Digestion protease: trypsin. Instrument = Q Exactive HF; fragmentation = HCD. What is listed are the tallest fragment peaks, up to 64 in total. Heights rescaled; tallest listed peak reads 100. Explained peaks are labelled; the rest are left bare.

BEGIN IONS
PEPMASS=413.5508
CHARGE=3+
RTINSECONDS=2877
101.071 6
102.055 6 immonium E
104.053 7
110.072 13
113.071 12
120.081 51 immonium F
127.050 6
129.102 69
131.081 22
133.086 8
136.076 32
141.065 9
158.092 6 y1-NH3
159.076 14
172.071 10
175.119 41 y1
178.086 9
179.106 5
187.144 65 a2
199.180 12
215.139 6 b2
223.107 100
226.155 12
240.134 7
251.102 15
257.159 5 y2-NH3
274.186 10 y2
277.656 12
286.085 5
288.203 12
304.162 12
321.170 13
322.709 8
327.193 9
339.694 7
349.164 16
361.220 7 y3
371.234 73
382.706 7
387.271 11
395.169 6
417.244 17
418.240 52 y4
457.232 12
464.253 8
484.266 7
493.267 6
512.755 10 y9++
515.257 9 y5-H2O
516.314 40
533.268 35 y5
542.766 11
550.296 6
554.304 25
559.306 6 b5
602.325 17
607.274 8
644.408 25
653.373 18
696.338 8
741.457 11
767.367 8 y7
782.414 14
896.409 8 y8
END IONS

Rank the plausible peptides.
TLKESFDGSVR
Match probability: 99%

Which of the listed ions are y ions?
y1, y2, y3, y4, y5, y7, y8 and y9.

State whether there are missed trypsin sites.
Number missed: 1, directly after K3.